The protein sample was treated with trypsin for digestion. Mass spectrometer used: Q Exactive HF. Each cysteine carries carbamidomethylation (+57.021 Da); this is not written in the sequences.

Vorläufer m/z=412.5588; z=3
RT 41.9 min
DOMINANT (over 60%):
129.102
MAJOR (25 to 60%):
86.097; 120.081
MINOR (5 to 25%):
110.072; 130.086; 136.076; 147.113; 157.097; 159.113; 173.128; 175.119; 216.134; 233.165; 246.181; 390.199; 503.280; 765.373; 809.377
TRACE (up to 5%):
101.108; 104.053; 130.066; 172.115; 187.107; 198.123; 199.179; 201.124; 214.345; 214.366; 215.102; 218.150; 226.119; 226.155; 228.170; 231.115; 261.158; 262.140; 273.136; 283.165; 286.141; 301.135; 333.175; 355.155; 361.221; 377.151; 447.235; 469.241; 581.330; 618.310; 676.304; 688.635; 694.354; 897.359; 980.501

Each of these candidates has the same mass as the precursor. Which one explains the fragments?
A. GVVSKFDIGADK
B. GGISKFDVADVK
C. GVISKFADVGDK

Option: A; peptide: GVVSKFDIGADK. Count of matched b and y ions: 10 for A, 2 for B and 3 for C.

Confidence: confident, 99%
What each peak is:
imm. L/I	86.097
imm. K	101.108
imm. F	120.081
a(2)	129.102
y(1)-NH3	130.086
y(1)	147.113
b(2)	157.097
int. VS-CO	159.113
int. VS	187.107
int. SK-H2O	198.123
int. SK	216.134
a(3)	228.170
y(2)	262.140
int. DIG	286.141
y(3)	333.175
y(4)	390.199
y(8)++	447.235
y(5)	503.280
y(6)	618.310
y(7)	765.373
y(9)	980.501